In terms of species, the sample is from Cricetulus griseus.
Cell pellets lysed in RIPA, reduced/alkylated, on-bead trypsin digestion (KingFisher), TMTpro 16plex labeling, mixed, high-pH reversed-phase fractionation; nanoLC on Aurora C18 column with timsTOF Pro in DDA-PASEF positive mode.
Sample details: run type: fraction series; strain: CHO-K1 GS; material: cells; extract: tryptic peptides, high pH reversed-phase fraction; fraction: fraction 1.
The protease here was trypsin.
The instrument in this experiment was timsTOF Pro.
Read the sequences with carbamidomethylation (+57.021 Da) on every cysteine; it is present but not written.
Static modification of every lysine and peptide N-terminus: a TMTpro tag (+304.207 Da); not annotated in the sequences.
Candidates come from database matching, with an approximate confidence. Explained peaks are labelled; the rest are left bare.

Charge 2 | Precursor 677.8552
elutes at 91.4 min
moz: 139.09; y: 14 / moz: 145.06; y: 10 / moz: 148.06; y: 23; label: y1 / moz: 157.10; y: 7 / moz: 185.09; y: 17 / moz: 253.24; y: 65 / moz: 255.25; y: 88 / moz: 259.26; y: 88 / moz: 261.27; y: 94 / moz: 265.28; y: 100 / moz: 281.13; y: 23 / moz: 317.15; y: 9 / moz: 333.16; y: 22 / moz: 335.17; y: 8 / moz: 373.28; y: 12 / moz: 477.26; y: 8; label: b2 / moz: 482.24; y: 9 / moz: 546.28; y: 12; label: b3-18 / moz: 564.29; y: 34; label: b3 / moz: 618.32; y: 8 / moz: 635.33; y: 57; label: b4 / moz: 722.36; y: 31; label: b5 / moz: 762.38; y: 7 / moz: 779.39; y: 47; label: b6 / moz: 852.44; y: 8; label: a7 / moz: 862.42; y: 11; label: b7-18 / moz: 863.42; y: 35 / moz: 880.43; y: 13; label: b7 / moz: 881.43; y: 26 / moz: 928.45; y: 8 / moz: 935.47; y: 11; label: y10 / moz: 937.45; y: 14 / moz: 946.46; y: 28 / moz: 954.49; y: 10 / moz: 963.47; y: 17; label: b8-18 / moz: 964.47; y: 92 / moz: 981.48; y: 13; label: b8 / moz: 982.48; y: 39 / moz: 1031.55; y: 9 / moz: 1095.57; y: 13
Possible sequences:
1. DGSASGTTLLE - secure, 99%
Modified residues: only the fixed ones
Chemical formula: C50[13C]7H96N12[15N]2O23
Backbone bonds with an ion: 9 of 10
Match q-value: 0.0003
Cleavage: one end was not made by the enzyme
Order taken from the database: none